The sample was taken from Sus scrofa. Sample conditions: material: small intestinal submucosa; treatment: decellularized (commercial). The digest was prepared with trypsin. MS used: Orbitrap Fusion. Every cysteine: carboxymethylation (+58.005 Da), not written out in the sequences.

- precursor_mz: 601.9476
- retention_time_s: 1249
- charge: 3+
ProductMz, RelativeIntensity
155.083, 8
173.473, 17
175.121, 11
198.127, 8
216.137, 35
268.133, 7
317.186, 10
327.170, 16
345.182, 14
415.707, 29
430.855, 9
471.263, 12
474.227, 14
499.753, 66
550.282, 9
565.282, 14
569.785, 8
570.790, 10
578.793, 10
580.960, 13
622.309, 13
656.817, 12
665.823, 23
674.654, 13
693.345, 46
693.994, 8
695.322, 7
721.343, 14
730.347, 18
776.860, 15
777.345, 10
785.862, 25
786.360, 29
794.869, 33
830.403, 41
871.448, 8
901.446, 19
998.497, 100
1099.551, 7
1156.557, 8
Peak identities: 175.121 y1+ | 198.127 b2-H2O+ | 216.137 b2+ | 317.186 a3+ | 327.170 b3-H2O+ | 345.182 b3+ | 415.707 y6++ | 474.227 b4+ | 499.753 y8++ | 550.282 y9++ | 565.282 y4+ | 569.785 y10-H2O++ | 578.793 y10++ | 622.309 y11++ | 656.817 y12-H2O++ | 665.823 y12++ | 693.345 y5+ | 721.343 y13-H2O++ | 730.347 y13++ | 785.862 y14-H2O++ | 786.360 y14-NH3++ | 794.869 y14++ | 830.403 y6+ | 901.446 y7+ | 998.497 y8+ | 1099.551 y9+ | 1156.557 y10+
Best match: SKEESSGTPAHQM[+31.9898]NLR (highly likely)
Formula: C71H118N24O29S | Monoisotopic mass: 1802.8217 Da | Error: -0.4 ppm | Share of listed intensity explained: 82% | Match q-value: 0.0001 | Order not shown by the fragments: S1-K2, M13-L15